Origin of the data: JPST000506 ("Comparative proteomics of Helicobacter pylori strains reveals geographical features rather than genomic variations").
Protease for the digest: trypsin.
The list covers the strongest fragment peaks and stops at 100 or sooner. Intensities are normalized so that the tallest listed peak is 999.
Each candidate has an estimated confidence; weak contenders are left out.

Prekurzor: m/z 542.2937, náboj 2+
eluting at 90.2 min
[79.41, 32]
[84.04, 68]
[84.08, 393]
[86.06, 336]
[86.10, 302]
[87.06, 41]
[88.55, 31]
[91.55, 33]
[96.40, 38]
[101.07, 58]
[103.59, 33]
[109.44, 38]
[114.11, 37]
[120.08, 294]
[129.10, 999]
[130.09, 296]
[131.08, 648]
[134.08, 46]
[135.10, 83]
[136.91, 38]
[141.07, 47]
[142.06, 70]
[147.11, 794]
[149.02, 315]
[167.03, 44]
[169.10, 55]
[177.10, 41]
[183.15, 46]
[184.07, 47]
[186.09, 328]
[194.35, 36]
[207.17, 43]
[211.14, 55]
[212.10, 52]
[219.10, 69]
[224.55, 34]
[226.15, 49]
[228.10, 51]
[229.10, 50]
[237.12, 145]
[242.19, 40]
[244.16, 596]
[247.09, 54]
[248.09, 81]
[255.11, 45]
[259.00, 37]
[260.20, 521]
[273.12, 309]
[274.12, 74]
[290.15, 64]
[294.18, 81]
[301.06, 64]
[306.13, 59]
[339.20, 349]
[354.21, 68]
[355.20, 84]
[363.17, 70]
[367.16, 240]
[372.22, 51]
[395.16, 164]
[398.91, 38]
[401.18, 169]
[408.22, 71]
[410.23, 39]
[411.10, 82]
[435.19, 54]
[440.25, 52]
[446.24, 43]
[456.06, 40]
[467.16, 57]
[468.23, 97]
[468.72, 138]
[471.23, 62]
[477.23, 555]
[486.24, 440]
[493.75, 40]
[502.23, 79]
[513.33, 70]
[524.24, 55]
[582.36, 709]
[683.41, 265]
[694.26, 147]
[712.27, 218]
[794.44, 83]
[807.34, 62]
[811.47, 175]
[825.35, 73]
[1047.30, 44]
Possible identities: {"[Carbamidomethyl]-TNQTPIQPK": "moderate, 75%"}
Precursor neutral mass: 1082.573 Da
Assigned peaks:
mz,ion
84.04,immonium Q-NH3
84.08,immonium K-NH3
86.10,immonium L/I
87.06,immonium N
101.07,immonium Q
129.10,y1-H2O
130.09,y1-NH3
131.08,a1
147.11,y1
226.15,y2-H2O
244.16,y2
255.11,b2-H2O
273.12,b2
339.20,int. PIQ
354.21,y3-H2O
355.20,y3-NH3
372.22,y3
401.18,b3
440.25,int. QTPI
502.23,b4
582.36,y5
683.41,y6
794.44,y7-NH3
811.47,y7